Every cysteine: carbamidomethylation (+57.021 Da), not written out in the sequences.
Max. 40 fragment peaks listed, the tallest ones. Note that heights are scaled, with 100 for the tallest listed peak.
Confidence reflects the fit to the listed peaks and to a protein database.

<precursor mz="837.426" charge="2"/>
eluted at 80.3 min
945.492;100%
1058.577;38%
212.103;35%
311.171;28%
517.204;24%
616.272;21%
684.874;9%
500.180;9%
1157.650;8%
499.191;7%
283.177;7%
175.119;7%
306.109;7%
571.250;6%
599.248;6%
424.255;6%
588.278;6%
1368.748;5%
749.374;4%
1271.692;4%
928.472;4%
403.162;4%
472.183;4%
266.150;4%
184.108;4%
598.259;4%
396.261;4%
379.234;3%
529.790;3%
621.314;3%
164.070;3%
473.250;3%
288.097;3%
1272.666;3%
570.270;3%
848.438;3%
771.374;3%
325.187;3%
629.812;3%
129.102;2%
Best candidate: [Formyl]-YNPNVLPVQCTGKR, leaning
Measured neutral mass: 1672.837 Da
Matched peaks:
mz,ion
175.119,y1
621.314,y5
749.374,y6
848.438,y7
945.492,y8
473.250,y8 2+
1058.577,y9
529.790,y9 2+
1157.650,y10
1271.692,y11
1368.748,y12
684.874,y12 2+
306.109,b2
403.162,b3
517.204,b4
616.272,b5
928.472,y8-NH3
288.097,b2-H2O
499.191,b4-H2O
500.180,b4-NH3
598.259,b5-H2O
599.248,b5-NH3
164.070,a1
588.278,a5
184.108,NP-CO internal
212.103,NP internal
311.171,PNV internal
325.187,PVQ internal
424.255,PNVL internal

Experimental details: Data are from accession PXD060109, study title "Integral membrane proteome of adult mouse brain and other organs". Sample organism: Mus musculus. The sample: genotype: wild type; material: forebrain; extract: integral membrane fraction (carbonate-extracted); time: adult. Protein digestion was performed with trypsin.